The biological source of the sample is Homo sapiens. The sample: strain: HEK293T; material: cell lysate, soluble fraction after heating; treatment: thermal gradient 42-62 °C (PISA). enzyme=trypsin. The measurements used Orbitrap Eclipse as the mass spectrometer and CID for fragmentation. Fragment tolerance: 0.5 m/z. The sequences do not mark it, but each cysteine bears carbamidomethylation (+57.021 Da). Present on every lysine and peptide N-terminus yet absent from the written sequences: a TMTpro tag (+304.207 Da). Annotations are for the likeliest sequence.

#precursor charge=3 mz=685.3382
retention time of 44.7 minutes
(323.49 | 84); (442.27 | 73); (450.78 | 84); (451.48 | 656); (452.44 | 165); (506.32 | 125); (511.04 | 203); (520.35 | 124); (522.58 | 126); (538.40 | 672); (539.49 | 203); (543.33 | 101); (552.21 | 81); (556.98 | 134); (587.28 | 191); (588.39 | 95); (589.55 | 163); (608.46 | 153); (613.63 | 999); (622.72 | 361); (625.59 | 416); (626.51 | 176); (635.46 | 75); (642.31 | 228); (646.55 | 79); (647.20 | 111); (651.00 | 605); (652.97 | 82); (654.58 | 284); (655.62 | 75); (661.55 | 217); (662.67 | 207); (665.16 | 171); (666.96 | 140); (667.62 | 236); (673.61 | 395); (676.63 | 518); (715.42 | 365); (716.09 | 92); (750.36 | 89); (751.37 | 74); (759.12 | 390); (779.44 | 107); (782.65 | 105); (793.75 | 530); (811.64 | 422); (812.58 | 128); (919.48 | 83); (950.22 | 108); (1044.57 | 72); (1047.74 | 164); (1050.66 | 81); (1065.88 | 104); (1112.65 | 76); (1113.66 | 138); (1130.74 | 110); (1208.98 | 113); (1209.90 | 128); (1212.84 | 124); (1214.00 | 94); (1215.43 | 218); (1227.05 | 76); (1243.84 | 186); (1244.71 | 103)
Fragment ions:
- 451.48: y1
- 538.40: y2
- 625.59: y3
- 811.64: y5
- 506.32: y7^2+
- 654.58: b3
- 522.58: b6^2+
- 1130.74: b7
- 1243.84: b8
- 622.72: b8^2+
- 651.00: b9^2+
- 715.42: b10^2+
- 759.12: b11^2+
- 608.46: y3-17
- 1112.65: b7-18
- 556.98: b7-18^2+
- 613.63: b8-18^2+
- 793.75: b12-18^2+
- 452.44: y1 isotope
- 539.49: y2 isotope
- 655.62: b3 isotope
- 812.58: y5 isotope
- 1244.71: b8 isotope
Peptide: DSFDNCSLGESSK
Est. probability: 99%
Other contenders: none close
Calculated monoisotopic mass: 2052.9919 Da
Precursor error: +0.4 ppm
Intensity explained: 56%
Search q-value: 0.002
Protein match: Telomere-associated protein RIF1 (RIF1, Q5UIP0)
Position in protein: 1687-1699